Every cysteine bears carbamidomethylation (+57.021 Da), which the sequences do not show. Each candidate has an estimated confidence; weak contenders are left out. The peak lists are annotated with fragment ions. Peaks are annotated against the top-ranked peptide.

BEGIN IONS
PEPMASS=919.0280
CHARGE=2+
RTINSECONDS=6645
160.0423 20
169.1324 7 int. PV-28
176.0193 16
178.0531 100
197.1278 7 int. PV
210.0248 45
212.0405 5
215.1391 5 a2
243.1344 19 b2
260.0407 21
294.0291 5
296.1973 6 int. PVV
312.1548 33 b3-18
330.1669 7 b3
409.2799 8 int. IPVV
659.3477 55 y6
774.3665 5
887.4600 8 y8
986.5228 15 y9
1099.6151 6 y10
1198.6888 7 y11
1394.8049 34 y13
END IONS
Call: LESIPVVLVIDPTTGQR
Conf.: very strong, 99%
Other possibilities: none
PTMs: none; Formula: C82H141N21O26; Calculated mass: 1836.0357 Da; Precursor mass error: +3.1 ppm; Neutral mass: 1836.041 Da; Residues whose order the peaks leave open: L1-E2, P5-V6, I10-D11, P12-R17

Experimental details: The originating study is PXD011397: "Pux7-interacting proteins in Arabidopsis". The sample material stems from Arabidopsis thaliana. Liquid-grown seedlings; GFP-Trap immunoprecipitation, glycine elution; urea denaturation, reduction, chloroacetamide alkylation, trypsin digestion, C18 tip desalting; nanoLC C18 2 h gradient, Q Exactive Plus positive ESI, data-dependent top-10 HCD. Experimental condition: material: seedlings; medium: liquid GM medium; extract: GFP-Trap pull-down eluate. Protease used: trypsin. MS2 fragmentation method: HCD.